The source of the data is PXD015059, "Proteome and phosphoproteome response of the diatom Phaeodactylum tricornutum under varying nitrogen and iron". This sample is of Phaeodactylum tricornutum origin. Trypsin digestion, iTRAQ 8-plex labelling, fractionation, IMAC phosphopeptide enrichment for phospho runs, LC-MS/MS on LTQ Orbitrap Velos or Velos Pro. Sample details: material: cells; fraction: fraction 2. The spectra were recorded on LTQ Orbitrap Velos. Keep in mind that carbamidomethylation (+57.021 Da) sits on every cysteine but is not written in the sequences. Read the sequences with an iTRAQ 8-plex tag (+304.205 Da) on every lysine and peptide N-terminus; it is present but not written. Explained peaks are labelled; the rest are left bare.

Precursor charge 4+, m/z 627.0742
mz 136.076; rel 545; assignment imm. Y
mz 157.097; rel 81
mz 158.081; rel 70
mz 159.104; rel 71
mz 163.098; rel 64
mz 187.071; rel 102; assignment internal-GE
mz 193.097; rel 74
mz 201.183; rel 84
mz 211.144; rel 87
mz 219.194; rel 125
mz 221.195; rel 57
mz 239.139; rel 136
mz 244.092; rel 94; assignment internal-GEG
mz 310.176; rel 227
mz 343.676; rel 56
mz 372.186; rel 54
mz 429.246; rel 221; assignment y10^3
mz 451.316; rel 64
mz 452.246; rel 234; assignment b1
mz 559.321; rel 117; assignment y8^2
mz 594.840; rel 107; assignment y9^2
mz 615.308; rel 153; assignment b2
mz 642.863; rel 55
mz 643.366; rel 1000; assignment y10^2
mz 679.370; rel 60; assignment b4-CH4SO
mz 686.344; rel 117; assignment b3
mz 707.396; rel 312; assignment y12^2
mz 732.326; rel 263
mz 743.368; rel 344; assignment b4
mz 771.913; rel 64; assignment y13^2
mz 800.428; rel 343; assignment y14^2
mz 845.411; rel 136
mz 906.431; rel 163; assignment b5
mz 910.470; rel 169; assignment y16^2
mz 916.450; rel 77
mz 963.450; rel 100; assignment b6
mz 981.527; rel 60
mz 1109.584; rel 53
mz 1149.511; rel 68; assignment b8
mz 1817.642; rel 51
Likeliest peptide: M(ox)YAGYGEGAPAGKGPNQGR, probability 99%
Modifications: oxidation on M1; Monoisotopic mass: 2504.2692 Da; Mass error: -0.6 ppm; Explained intensity: 69%; Cleavages seen: 11 of 18; Precursor neutral mass: 2504.268 Da